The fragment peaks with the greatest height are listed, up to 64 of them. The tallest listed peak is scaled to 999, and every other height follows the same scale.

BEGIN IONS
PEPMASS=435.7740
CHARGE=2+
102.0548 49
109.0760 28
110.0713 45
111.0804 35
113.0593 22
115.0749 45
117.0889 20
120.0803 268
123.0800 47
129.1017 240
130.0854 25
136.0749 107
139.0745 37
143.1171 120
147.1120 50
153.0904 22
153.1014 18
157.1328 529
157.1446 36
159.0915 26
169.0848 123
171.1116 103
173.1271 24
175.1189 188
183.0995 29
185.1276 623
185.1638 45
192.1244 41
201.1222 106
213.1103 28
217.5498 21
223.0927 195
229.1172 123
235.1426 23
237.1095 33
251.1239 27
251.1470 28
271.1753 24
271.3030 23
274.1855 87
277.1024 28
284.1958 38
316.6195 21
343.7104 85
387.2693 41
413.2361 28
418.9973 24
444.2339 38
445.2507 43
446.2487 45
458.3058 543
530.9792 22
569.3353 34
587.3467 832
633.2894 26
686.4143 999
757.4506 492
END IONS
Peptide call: LAVEAVLR
Assignment confidence: good, 90%
Next best: none in contention
Modified residues: none | Calculated mass: 869.5335 Da | Error: -0.0 ppm | Matched intensity: 71% | Observed mass: 869.533 Da | Order not fixed by the main ion series: V6-L7
Identified fragments: Imm-E = 102.05; internal-AV-CO = 143.12; a2 = 157.13; internal-AV = 171.11; y1 = 175.12; b2 = 185.13; internal-VE-CO = 201.12; internal-VE = 229.12; y2-NH3 = 271.18; b3 = 284.20; y6++ = 343.71; y3 = 387.27; b4 = 413.24; y4 = 458.31; y5-H2O = 569.34; y5 = 587.35; y6 = 686.41; y7 = 757.45

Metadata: Species in the dataset: Homo sapiens and Mus musculus. The sample: method: HCD, Orbitrap MS/MS peak list (MaxQuant). The digesting enzyme was trypsin. Note that fragments of known charge are reported as if singly charged.